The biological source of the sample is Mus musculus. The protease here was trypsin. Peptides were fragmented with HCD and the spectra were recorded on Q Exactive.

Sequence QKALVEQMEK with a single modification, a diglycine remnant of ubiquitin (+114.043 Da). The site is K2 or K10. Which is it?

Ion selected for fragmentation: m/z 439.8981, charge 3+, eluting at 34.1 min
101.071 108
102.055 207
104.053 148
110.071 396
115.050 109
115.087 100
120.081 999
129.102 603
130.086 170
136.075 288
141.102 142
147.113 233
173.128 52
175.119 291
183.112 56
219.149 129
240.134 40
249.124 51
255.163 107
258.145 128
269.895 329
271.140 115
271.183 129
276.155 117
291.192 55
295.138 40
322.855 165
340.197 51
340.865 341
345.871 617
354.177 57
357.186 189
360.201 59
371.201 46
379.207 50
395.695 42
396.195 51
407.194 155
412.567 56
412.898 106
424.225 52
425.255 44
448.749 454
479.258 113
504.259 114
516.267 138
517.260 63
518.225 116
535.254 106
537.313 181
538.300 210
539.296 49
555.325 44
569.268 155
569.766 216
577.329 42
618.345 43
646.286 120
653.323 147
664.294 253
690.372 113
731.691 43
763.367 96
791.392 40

K2 carries the modification: QK(+114.04)ALVEQMEK. Localization to K2 is in line with y(1)+ at 147.113, y(3)+ at 407.194 and y(5)+ at 664.294; localization to K10 is not.

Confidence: confident
Annotated peaks: a(1)+ = 101.071 | imm E = 102.055 | imm M = 104.053 | y(1)-H2O+ = 129.102 | y(1)-NH3+ = 130.086 | y(1)+ = 147.113 | y(2)-H2O+ = 258.145 | y(2)+ = 276.155 | b(2)-NH3+ = 354.177 | b(2)+ = 371.201 | y(3)+ = 407.194 | b(3)-H2O+ = 424.225 | y(4)-NH3+ = 518.225 | y(4)+ = 535.254 | b(4)-H2O+ = 537.313 | b(4)-NH3+ = 538.300 | b(4)+ = 555.325 | y(5)-H2O+ = 646.286 | y(5)+ = 664.294 | y(6)+ = 763.367